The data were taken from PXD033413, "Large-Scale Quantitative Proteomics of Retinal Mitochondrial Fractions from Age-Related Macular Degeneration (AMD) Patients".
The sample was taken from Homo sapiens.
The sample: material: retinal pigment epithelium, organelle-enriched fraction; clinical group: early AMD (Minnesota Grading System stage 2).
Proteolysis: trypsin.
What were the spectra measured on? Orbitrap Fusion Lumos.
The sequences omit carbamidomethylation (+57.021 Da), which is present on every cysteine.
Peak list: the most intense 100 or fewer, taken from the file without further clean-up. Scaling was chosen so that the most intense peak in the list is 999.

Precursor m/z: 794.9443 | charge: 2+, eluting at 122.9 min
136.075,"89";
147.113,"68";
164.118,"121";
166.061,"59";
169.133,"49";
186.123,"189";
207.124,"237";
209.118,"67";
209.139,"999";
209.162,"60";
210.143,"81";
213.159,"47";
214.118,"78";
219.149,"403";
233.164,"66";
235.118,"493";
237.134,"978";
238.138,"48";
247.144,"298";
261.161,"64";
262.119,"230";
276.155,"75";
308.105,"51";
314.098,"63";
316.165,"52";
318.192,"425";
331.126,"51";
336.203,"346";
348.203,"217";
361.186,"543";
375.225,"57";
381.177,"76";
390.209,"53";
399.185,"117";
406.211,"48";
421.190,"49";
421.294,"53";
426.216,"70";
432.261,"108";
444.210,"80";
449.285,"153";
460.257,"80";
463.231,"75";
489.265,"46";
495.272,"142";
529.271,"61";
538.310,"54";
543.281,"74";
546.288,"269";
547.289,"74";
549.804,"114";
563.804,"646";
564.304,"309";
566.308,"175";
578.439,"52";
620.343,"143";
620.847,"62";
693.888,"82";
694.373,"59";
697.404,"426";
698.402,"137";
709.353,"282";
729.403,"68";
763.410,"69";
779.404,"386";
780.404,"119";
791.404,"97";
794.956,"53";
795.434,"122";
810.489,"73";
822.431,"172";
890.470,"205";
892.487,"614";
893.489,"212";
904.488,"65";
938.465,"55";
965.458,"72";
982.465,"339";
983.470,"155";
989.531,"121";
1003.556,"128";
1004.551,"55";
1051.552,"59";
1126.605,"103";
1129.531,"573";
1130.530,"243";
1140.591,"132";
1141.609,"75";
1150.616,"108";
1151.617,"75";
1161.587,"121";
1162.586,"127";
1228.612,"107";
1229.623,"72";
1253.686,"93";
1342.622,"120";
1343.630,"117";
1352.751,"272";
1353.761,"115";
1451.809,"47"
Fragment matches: 697.404 y6+; 810.489 y7+ +I; 1140.591 y10+ +SQD; 1253.686 y11+ +L; 1352.751 y12+ +V; 1451.809 y13+ +V; 237.134 b2+ +HV; 336.203 b3+ +V; 449.285 b4+ +L; 779.404 b7+ +SQD; 390.209 b7++; 892.487 b8+ +I; 989.531 b9+ +P; 495.272 b9++; 1126.605 b10+ +H; 563.804 b10++; 620.343 b11++ +I; 693.888 b12++ +F; 729.403 b13++ +A; 318.192 b3-H2O+; 209.139 a2+; 421.294 a4+; 207.124 internal PH-CO; 213.159 internal VL; 233.164 internal IF-CO; 235.118 internal PH; 261.161 internal IF; 331.126 internal SQD; 348.203 internal IPH; 444.210 internal LSQD; 463.231 internal DIPH; 566.308 internal PHIFA; 210.143 a2+ isotope; 238.138 b2+ isotope; 564.304 b10++ isotope; 620.847 b11++ isotope; 698.402 y6+ isotope; 780.404 b7+ isotope; 893.489 b8+ isotope; 1353.761 y12+ isotope
Candidate sequences:
* HVVLSQDIPHIFAL (confidence 0.99)
Monoisotopic mass: 1587.8773 Da; Bonds covered: 11 of 13; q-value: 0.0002; Organism: Homo sapiens; Measured neutral mass: 1587.874 Da; Termini: one end was not made by the enzyme; Order not shown by the fragments: S5-D7